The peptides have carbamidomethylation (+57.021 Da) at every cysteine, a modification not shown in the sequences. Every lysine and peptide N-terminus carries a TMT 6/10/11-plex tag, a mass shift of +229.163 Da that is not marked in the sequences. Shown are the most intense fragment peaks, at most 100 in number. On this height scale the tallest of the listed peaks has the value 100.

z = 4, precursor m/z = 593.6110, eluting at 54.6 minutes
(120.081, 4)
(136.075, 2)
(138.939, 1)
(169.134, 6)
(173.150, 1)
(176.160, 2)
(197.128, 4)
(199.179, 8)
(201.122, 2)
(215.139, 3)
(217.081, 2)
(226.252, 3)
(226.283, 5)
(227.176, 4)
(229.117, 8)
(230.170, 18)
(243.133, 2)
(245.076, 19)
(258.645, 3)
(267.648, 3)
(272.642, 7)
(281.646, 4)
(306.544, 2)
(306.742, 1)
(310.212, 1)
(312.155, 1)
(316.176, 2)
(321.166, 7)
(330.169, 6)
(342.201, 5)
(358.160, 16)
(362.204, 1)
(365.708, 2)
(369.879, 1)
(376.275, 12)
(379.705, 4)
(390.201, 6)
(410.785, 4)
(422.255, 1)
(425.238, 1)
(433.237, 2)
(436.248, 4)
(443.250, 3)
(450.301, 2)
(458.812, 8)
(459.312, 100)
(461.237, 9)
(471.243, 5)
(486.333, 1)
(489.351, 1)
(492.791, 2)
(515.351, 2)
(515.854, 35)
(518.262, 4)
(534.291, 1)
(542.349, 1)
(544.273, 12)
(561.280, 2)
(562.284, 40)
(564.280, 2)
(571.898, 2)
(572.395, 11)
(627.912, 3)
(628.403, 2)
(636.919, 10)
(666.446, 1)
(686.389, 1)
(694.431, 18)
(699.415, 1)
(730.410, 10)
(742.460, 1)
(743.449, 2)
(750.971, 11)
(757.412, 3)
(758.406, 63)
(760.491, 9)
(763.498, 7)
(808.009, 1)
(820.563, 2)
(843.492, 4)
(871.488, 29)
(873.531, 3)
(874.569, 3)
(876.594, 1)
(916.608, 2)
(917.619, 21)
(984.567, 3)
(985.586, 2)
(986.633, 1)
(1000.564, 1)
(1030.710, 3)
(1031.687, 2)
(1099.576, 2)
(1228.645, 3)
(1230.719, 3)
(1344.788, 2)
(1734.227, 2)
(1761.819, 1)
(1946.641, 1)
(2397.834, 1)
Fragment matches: 376.28 [y(1) +K]; 820.56 [y(3) +SK]; 410.79 [y(3)++]; 917.62 [y(4) +P]; 459.31 [y(4)++]; 306.54 [y(4)+++]; 515.85 [y(5)++ +L]; 572.40 [y(6)++ +I]; 636.92 [y(7)++ +E]; 694.43 [y(8)++ +D]; 750.97 [y(9)++ +I]; 390.20 [b(1) +C]; 461.24 [b(2) +A]; 562.28 [b(3) +T]; 758.41 [b(5) +PV]; 871.49 [b(6) +I]; 984.57 [b(7) +I]; 1228.65 [b(9) +DE]; 627.91 [y(7)-H2O++]; 628.40 [y(7)-NH3++]; 742.46 [y(9)-NH3++]; 544.27 [b(3)-H2O]; 362.20 [a(1)]; 433.24 [a(2)]; 534.29 [a(3)]; 730.41 [a(5)]; 843.49 [a(6)]; 169.13 [int(PV-CO)]; 197.13 [int(PV)]; 199.18 [int(II-CO)]; 201.12 [int(ID-CO)]; 215.14 [int(EI-CO)]; 217.08 [int(DE-CO)]; 227.18 [int(II)]; 229.12 [int(ID)]; 243.13 [int(EI)]; 245.08 [int(DE)]; 310.21 [int(PVI)]; 342.20 [int(IID)]; 358.16 [int(IDE)]; 471.24 [int(IIDE)]; 542.35 [int(PSK)]; 230.17 [intact tag]
Suggested sequence: CATPVIIDEILPSKK, 99%
PTMs: only the fixed ones
Calculated monoisotopic mass: 2370.4165 Da
Intensity explained: 77%
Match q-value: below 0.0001
From protein: Targeting protein for Xklp2 (TPX2, Q9ULW0)
Protein positions: 145-159
Precursor neutral mass: 2370.415 Da
Residues the ladder does not order: P4-V5, S13-K14

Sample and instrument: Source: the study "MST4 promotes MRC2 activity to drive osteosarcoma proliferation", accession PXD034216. Derived from Homo sapiens. The study examines how the kinase MST4 drives osteosarcoma cell proliferation. SaOS-2 osteosarcoma cells overexpressing MST4 were compared with empty-vector control cells (three dish replicates each) by TMT-labelled quantitative proteomics, with follow-up PRM validation and siRNA knockdown of candidate proteins. Sample details: strain: SaOS-2; material: osteosarcoma cells; tmt mix: MST4 overexpression and empty vector control, three replicates each. Proteins were subjected to digestion with trypsin. For these measurements the instrument was Orbitrap Fusion and fragmentation was done by HCD.